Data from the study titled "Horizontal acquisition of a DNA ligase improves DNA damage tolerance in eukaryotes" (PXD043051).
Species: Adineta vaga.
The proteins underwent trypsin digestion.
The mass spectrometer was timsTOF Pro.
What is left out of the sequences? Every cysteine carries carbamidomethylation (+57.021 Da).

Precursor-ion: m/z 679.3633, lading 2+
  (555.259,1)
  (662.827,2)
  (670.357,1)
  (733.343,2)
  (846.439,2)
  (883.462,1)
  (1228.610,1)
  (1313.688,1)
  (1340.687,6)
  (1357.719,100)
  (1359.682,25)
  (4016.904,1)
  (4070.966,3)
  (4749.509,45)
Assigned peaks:
y6 733.343
y7 846.439
b7 883.462
precursor-H2O(2+) 670.357
precursor 1357.719
Sequences that fit:
- LRNQLEEAQTR 90%
Calculated mass: 1356.7110 Da
Bond coverage: 3 of 10
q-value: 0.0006
Neutral mass: 1356.712 Da